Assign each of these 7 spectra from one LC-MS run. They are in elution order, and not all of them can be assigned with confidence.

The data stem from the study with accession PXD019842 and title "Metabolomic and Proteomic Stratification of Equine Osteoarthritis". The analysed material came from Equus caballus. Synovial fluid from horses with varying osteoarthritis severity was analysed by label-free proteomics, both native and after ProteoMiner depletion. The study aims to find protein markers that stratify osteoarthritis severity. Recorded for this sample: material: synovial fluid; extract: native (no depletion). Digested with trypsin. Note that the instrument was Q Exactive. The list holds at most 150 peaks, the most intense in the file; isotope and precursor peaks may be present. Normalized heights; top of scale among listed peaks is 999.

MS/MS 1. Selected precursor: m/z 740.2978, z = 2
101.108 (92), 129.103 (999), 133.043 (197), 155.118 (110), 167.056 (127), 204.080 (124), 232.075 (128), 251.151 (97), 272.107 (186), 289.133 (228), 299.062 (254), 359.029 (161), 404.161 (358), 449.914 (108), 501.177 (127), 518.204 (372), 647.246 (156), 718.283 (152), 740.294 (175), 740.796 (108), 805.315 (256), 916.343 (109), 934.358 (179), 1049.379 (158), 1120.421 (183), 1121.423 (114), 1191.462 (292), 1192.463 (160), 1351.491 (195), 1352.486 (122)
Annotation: 129.103 y1-H2O | 518.204 y4 | 404.161 y3 | 1191.462 y11 | 805.315 y7 | 289.133 b2 | 133.043 imm C(cam) | 1351.491 y12 | 272.107 b2-NH3 | 1120.421 y10 | 934.358 y8 | 740.294 prec(2+) | 1192.463 y11 isotope | 1049.379 y9 | 647.246 y5 | 718.283 y6 | 232.075 int. C(cam)A | 501.177 y4-NH3 | 204.080 int. C(cam)A-CO | 1352.486 y12 isotope | 1121.423 y10 isotope | 916.343 y8-H2O | 740.796 prec(2+) isotope | 101.108 a1
Potential peptides: {"KC(cam)AADESAENC(cam)D(-h2o)K": 0.90}

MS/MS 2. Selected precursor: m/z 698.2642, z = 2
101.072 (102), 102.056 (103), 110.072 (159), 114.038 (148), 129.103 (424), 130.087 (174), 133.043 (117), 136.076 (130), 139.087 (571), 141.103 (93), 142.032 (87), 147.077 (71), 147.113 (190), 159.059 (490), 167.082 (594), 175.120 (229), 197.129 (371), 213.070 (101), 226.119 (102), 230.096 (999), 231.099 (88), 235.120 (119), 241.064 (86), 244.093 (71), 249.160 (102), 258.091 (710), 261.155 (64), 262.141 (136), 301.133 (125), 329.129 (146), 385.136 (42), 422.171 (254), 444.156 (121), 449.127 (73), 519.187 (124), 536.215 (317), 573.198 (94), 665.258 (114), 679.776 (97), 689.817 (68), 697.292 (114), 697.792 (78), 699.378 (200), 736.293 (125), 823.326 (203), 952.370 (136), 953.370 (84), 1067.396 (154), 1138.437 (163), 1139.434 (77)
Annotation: 230.096 a2 | 258.091 b2 | 159.059 a1 | 129.103 y1-H2O | 536.215 y4 | 422.171 y3 | 823.326 y7 | 147.113 y1 | 130.087 y1-NH3 | 1138.437 y10 | 1067.396 y9 | 329.129 b3 | 952.370 y8 | 262.141 y2 | 301.133 a3 | 736.293 y6 | 519.187 y4-NH3 | 444.156 b4 | 133.043 imm C(cam) | 665.258 y5 | 102.056 imm E | 573.198 b5 | 231.099 a2 isotope | 953.370 y8 isotope | 1139.434 y10 isotope | 244.093 int. EN
Potential peptides: {"(+26)-C(cam)AADESAENC(cam)DK": 0.85}

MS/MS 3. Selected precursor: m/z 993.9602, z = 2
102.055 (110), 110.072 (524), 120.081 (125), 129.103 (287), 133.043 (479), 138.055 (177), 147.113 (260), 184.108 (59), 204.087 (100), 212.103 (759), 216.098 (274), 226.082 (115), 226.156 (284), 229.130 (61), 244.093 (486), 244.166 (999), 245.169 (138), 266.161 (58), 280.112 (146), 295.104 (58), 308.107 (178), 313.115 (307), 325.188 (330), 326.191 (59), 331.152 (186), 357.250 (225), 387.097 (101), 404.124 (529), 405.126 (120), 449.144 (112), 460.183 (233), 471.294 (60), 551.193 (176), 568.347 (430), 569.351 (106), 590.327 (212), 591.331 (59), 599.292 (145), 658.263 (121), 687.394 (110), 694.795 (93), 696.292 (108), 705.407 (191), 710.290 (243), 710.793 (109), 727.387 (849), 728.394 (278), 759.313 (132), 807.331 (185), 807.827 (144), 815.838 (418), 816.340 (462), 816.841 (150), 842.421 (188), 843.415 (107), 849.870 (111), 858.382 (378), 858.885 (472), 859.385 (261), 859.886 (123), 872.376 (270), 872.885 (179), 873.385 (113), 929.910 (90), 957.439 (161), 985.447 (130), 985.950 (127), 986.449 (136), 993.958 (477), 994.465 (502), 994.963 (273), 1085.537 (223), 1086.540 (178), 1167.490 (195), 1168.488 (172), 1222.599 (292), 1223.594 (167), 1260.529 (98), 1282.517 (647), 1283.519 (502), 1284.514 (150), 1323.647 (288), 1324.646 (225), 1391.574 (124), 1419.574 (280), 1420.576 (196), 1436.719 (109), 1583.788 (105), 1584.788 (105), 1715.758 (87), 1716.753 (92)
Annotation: 244.166 y2 | 212.103 int. PN | 1282.517 b10 | 404.124 b3 | 110.072 imm H | 994.465 prec(2+) isotope | 1283.519 b10 isotope | 244.093 b2 | 133.043 imm C(cam) | 993.958 prec(2+) | 816.340 b13(2+) isotope | 568.347 y5 | 815.838 b13(2+) | 325.188 int. PNL | 1222.599 y10 | 1323.647 y11 | 129.103 y1-H2O | 226.156 y2-H2O | 1419.574 b11 | 216.098 a2 | 994.963 prec(2+) 2nd isotope | 872.376 b14(2+) | 147.113 y1 | 710.290 b11(2+) | 357.250 y3 | 1324.646 y11 isotope | 1085.537 y9 | 1420.576 b11 isotope | 705.407 y6 | 842.421 y7 | 807.331 b13-NH3(2+) | 872.885 b14(2+) isotope | 308.107 int. C(cam)F | 1086.540 y9 isotope | 551.193 b4 | 1223.594 y10 isotope | 957.439 y8 | 816.841 b13(2+) 2nd isotope | 1284.514 b10 2nd isotope | 280.112 int. C(cam)F-CO | 807.827 b13-NH3(2+) isotope | 245.169 y2 isotope | 986.449 prec-NH3(2+) 2nd isotope | 985.447 prec-NH3(2+) | 985.950 prec-NH3(2+) isotope | 120.081 imm F | 1391.574 a11 | 405.126 b3 isotope | 226.082 b2-H2O | 873.385 b14(2+) 2nd isotope | 102.055 imm E | 710.793 b11(2+) isotope | 1436.719 y12 | 569.351 y5 isotope | 1584.788 y13 isotope | 1583.788 y13 | 387.097 b3-NH3 | 471.294 y4 | 326.191 int. PNL isotope | 184.108 int. PN-CO | 266.161 int. HK
Potential peptides: {"NEC(cam)FLTHKDDHPNLPK + a sodium ion in place of a proton (+21.982 Da) (site open)": 0.90}

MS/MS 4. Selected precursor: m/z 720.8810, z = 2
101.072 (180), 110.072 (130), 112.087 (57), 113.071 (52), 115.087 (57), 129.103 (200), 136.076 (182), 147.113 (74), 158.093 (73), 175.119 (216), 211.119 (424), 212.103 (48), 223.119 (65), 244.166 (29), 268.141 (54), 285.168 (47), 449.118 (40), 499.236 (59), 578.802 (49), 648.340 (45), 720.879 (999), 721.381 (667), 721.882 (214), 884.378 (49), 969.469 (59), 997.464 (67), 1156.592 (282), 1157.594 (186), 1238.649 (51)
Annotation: 720.879 prec(2+) | 721.381 prec(2+) isotope | 1156.592 y11 | 175.119 y1 | 721.882 prec(2+) 2nd isotope | 1157.594 y11 isotope | 101.072 a1 | 158.093 y1-NH3 | 997.464 b9 | 499.236 b9(2+) | 969.469 a9 | 112.087 imm R-NH3 | 268.141 b2-NH3 | 578.802 y11(2+) | 884.378 b8 | 212.103 int. PN | 285.168 b2 | 648.340 y12-NH3(2+)
Potential peptides: {"(cam)-ARPNC(cam)GGNLLGVR": 0.35}

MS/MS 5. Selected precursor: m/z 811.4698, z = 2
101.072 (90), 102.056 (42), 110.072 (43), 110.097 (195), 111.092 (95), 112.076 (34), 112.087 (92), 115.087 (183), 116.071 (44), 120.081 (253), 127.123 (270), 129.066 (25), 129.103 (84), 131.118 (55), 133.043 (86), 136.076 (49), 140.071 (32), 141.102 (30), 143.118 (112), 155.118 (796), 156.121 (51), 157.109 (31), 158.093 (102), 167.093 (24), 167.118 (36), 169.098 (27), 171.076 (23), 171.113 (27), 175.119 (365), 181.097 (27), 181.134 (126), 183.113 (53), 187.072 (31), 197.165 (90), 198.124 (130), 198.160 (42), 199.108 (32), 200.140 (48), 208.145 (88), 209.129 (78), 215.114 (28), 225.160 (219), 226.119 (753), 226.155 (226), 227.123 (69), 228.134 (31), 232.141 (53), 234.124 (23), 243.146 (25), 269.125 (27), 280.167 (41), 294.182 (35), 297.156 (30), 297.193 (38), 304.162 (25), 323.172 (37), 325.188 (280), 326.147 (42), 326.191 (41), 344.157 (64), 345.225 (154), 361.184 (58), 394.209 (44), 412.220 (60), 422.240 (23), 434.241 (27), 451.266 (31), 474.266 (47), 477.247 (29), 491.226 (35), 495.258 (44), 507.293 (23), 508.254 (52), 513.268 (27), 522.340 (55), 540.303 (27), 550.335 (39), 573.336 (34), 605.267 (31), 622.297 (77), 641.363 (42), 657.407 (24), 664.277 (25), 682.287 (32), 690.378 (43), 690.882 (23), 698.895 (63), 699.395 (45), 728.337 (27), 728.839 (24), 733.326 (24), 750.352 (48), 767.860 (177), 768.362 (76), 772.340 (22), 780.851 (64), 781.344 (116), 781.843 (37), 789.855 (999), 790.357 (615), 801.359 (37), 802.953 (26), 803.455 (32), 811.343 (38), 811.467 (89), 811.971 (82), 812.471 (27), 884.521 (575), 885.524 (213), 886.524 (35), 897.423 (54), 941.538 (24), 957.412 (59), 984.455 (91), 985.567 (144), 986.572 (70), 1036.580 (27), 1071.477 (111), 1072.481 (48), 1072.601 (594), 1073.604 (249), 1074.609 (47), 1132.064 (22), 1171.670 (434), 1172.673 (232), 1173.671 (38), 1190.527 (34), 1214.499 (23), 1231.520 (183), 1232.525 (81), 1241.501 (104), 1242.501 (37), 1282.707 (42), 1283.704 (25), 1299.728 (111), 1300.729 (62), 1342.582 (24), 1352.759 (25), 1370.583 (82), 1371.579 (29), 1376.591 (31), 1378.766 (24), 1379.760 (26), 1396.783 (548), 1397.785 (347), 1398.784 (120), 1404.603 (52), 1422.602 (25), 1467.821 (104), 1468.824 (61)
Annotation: 155.118 b1 | 226.119 int. PQ | 1072.601 y10 | 884.521 y8 | 1396.783 y13 | 1171.670 y11 | 175.119 y1 | 1397.785 y13 isotope | 325.188 int. PQV | 127.123 a1 | 1073.604 y10 isotope | 1172.673 y11 isotope | 226.155 b2 | 885.524 y8 isotope | 345.225 y3 | 985.567 y9 | 198.124 int. PQ-CO | 1398.784 y13 2nd isotope | 143.118 int. IG-CO | 1299.728 y12 | 1467.821 y14 | 158.093 y1-NH3 | 112.087 imm R-NH3 | 101.072 imm Q | 811.467 prec(2+) | 208.145 b2-H2O | 811.971 prec(2+) isotope | 209.129 b2-NH3 | 986.572 y9 isotope | 227.123 int. PQ isotope | 698.895 y13(2+) | 1300.729 y12 isotope | 1468.824 y14 isotope | 412.220 int. PQVS | 522.340 a5 | 232.141 y2 | 156.121 b1 isotope | 200.140 int. QV-CO | 1074.609 y10 2nd isotope | 474.266 y4 | 699.395 y13(2+) isotope | 690.378 y13-NH3(2+) | 641.363 y12-H2O(2+) | 198.160 a2 | 102.056 imm E | 1282.707 y12-NH3 | 326.191 int. PQV isotope | 550.335 b5 | 1173.671 y11 2nd isotope | 886.524 y8 2nd isotope | 573.336 y5 | 199.108 int. TP | 803.455 prec-NH3(2+) isotope | 157.109 y1-H2O | 451.266 b4 | 228.134 int. QV | 297.156 int. APQ | 141.102 int. AP-CO | 215.114 y2-NH3 | 434.241 b4-NH3 | 169.098 int. AP | 513.268 int. PQVST | 540.303 int. PTLVE | 171.113 int. IG | 812.471 prec(2+) 2nd isotope | 181.097 int. TP-H2O | 802.953 prec-NH3(2+) | 1379.760 y13-NH3 | 1283.704 y12-NH3 isotope | 1378.766 y13-H2O | 690.882 y13-NH3(2+) isotope
Potential peptides: {"(+26)-KAPQVSTPTLVEIGR": 0.90}

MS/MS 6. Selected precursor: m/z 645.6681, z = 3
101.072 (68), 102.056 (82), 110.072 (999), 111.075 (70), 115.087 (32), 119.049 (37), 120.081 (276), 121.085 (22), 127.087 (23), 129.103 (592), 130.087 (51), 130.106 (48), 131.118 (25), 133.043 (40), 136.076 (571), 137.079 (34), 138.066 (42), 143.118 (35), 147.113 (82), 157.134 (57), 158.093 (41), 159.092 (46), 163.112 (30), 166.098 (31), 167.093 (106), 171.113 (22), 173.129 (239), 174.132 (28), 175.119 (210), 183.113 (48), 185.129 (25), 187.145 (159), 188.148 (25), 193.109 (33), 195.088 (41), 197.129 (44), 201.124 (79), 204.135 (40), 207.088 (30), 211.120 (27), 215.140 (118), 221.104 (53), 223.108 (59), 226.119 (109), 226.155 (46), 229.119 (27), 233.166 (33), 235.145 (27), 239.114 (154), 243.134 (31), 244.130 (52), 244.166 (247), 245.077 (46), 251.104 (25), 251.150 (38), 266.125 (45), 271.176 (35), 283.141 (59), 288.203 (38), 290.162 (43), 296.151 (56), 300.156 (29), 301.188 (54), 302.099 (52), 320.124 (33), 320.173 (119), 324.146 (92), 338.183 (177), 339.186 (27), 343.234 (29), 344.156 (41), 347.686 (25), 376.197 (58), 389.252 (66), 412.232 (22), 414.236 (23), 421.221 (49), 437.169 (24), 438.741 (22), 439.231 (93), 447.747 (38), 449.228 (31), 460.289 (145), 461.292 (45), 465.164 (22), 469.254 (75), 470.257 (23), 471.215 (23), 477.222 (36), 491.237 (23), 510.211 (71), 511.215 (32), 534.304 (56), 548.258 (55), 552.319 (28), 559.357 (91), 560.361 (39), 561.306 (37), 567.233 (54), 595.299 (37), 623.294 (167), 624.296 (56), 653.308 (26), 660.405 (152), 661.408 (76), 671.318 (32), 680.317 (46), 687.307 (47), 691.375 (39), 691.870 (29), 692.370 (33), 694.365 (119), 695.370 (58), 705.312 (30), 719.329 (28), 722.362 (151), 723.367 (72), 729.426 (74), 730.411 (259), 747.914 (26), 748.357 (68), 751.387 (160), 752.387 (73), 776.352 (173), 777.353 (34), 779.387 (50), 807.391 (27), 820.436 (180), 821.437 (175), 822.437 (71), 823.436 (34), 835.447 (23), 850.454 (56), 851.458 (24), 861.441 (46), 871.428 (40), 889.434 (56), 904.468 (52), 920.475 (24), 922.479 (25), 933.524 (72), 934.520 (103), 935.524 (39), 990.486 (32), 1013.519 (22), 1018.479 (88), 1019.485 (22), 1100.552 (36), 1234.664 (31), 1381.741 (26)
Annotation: 110.072 imm H | 129.103 y1-H2O | 136.076 imm Y | 623.294 b5 | 751.387 y7 | 722.362 b6 | 694.365 y6 | 324.146 b2 | 147.113 y1 | 469.254 y4 | 752.387 y7 isotope | 723.367 b6 isotope | 510.211 b4 | 111.075 imm H isotope | 101.072 imm Q | 283.141 int. GPQ | 376.197 y7(2+) | 695.370 y6 isotope | 296.151 a2 | 624.296 b5 isotope | 850.454 y8 | 548.258 int. PQH(cam)AG | 904.468 b8-H2O | 130.087 y1-NH3 | 130.106 y1-H2O isotope | 159.092 imm W | 204.135 y2 | 595.299 a5 | 477.222 int. GPQH(cam) | 1100.552 y10 | 137.079 imm Y isotope | 511.215 b4 isotope | 300.156 int. ADL | 347.686 y6(2+) | 922.479 b8 | 851.458 y8 isotope | 491.237 int. PQH(cam)A | 470.257 y4 isotope | 835.447 b7 | 1013.519 y9
Potential peptides: {"HWADLVLSYVGPQH(cam)AGK": 0.70}

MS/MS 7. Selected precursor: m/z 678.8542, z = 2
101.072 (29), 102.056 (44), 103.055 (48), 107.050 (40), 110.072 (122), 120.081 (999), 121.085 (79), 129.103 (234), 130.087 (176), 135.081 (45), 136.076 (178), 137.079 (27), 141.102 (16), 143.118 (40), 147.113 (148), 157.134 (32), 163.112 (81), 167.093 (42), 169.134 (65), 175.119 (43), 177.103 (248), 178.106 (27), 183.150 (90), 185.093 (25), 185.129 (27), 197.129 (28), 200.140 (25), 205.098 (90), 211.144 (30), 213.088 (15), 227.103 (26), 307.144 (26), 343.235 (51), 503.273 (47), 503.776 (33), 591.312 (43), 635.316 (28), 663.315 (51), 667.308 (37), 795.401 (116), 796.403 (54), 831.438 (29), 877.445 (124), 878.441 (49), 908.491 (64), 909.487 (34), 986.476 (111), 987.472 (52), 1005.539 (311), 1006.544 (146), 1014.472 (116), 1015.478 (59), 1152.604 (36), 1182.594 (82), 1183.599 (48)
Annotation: 120.081 imm F | 1005.539 y9 | 177.103 a2 | 129.103 y1-H2O | 130.087 y1-NH3 | 147.113 y1 | 1006.544 y9 isotope | 1014.472 b9 | 795.401 y7 | 986.476 a9 | 205.098 b2 | 183.150 int. PL-CO | 121.085 imm F isotope | 169.134 int. PV-CO | 908.491 y8 | 1015.478 b9 isotope | 796.403 y7 isotope | 987.472 a9 isotope | 343.235 y3 | 663.315 int. PLGFPE(na) | 503.273 y9(2+) | 591.312 y5 | 1152.604 y10 | 909.487 y8 isotope | 503.776 y9(2+) isotope | 211.144 int. PL | 197.129 int. PV | 178.106 a2 isotope
Potential peptides: {"GFFPLGFPEPVK with a sodium ion in place of a proton (+21.982 Da) (unlocalised)": 0.90}